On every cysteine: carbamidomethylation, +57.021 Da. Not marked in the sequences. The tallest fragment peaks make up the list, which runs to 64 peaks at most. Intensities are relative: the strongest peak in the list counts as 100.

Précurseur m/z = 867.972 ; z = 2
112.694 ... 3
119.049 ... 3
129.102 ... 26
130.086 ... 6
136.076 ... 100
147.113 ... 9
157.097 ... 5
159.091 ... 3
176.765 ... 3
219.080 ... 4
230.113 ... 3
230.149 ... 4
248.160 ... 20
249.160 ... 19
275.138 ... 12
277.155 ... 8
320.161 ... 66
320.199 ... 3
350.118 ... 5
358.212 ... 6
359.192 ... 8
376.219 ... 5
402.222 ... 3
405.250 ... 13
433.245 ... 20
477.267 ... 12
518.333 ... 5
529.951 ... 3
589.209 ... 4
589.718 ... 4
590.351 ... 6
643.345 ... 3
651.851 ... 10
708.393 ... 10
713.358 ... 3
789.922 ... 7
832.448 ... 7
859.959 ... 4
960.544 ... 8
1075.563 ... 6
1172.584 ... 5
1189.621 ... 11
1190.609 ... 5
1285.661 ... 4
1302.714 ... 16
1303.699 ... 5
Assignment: GVYILNDKNQLTQTK, firm
Modifications: none; Elemental formula: C76H127N21O25; Calculated mass: 1733.9312 Da; Backbone bonds with an ion: 12 of 14; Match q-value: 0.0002
Interpreted peaks:
129.102: a2
130.086: y1-NH3
136.076: Y immonium
147.113: y1
157.097: b2
230.113: internal-TQ
230.149: y2-H2O
248.160: y2
249.160: internal-YI-CO
277.155: internal-YI
320.161: b3
358.212: y3-H2O
359.192: y3-NH3
376.219: y3
405.250: a4
433.245: b4
477.267: y4
590.351: y5
643.345: b6-NH3
651.851: y11 2+
708.393: y12 2+
789.922: y13 2+
832.448: y7
960.544: y8
1075.563: y9
1172.584: y10-NH3
1189.621: y10
1285.661: y11-NH3
1302.714: y11

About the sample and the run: Species of origin: Salmo salar. Sample conditions: material: blood serum. Proteins were subjected to digestion with trypsin. Run on Q Exactive, fragmented with HCD.